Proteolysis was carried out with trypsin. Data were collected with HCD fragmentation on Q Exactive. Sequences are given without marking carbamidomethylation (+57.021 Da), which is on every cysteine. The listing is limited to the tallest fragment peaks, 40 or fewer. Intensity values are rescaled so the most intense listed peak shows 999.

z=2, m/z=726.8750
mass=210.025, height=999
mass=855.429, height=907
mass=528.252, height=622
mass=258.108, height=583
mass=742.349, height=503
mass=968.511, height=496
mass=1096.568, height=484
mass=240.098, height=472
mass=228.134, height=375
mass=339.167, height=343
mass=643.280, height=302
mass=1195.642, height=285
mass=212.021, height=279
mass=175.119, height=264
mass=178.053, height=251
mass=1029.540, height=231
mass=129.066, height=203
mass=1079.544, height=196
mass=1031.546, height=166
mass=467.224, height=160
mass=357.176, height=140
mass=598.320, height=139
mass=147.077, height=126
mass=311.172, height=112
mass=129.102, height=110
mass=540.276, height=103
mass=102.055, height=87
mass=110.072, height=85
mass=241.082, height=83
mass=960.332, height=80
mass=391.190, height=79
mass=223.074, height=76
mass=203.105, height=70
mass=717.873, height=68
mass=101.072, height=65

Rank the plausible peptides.
EQVQIIVDHTDR, probability 99%

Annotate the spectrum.
imm. Q (101.072) | a1+ (102.055) | imm. H (110.072) | y1+ (175.119) | int(QV) (228.134) | b2-H2O+ (240.098) | b2-NH3+ (241.082) | b2+ (258.108) | b3-H2O+ (339.167) | b3+ (357.176) | y3+ (391.190) | b4-H2O+ (467.224) | y4+ (528.252) | y9-NH3++ (540.276) | b5+ (598.320) | y5+ (643.280) | prec-H2O++ (717.873) | y6+ (742.349) | y7+ (855.429) | y8+ (968.511) | y9-NH3+ (1079.544) | y9+ (1096.568) | y10+ (1195.642)